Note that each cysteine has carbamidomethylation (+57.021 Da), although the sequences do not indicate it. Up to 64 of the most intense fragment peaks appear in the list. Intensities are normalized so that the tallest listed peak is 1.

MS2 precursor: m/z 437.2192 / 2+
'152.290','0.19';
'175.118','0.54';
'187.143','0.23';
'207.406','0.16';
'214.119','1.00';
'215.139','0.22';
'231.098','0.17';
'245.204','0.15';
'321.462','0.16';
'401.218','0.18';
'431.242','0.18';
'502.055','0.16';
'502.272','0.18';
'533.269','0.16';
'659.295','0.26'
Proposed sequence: LTEEPER (0.95)
Calculated monoisotopic mass: 872.4240 Da | Precursor error: -0.1 ppm | Backbone bonds with an ion: 3 of 6 | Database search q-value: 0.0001 | Observed mass: 872.424 Da | Stretches of unproven order: L1-T2, P5-E6
Fragment annotation: 175.118 y1, 659.295 y5, 187.143 a2, 215.139 b2, 401.218 y3

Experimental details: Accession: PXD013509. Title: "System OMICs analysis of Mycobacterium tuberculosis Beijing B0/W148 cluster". Source organism: Mycobacterium tuberculosis. Sample conditions: material: cells; medium: Middlebrook 7H9 with OADC; extract: whole-cell lysate, in-gel trypsin digest. Digestion was done with trypsin. Run on Q Exactive.